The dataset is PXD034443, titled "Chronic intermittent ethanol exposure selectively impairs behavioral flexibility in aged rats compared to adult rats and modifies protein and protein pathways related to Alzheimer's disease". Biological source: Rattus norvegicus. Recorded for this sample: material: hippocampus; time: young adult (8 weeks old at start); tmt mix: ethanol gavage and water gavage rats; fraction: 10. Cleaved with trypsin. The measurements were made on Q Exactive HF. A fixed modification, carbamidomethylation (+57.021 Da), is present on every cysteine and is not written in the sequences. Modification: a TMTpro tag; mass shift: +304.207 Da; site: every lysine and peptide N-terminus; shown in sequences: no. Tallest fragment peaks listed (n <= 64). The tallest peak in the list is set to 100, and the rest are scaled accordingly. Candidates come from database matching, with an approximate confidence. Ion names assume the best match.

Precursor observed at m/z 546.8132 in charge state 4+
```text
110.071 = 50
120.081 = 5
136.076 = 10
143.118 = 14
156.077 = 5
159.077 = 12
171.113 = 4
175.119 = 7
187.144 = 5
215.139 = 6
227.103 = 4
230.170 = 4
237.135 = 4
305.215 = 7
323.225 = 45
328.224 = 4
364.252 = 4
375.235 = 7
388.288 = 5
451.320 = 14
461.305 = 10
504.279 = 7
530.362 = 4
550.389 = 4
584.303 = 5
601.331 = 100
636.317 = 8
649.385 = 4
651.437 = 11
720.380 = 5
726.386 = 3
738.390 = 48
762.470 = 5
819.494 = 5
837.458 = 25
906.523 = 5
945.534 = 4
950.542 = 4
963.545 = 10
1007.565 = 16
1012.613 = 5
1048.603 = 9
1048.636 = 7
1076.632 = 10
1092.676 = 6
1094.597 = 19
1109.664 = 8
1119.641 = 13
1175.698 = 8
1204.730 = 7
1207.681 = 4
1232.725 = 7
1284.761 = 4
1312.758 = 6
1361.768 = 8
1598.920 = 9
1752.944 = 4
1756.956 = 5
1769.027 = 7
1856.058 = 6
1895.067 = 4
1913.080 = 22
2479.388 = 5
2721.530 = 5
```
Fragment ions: 601.331 (y5), 110.071 (imm(H)), 738.390 (y6), 837.458 (y7), 1094.597 (y10), 1007.565 (y9), 143.118 (int GI-CO), 504.279 (y4), 175.119 (y1), 375.235 (y3), 305.215 (intact tag), 720.380 (y6-H2O), 584.303 (y5-NH3), 950.542 (y8), 171.113 (int GI), 1207.681 (y11), 237.135 (int VH), 227.103 (int PE)
Potential peptides: {"TGIGSGLSLSGIVHPELSR": "99%"}
Elemental formula: C89[13C]7H163N25[15N]2O30; Calculated monoisotopic mass: 2183.2235 Da; Precursor error: +0.1 ppm; Backbone bonds with an ion: 10 of 18; From protein: Very long-chain specific acyl-CoA dehydrogenase, mitochondrial (Acadvl, P45953); Protein positions: 513-531; Species: Rattus norvegicus; Order not fixed by the main ion series: T1-S8, L17-S18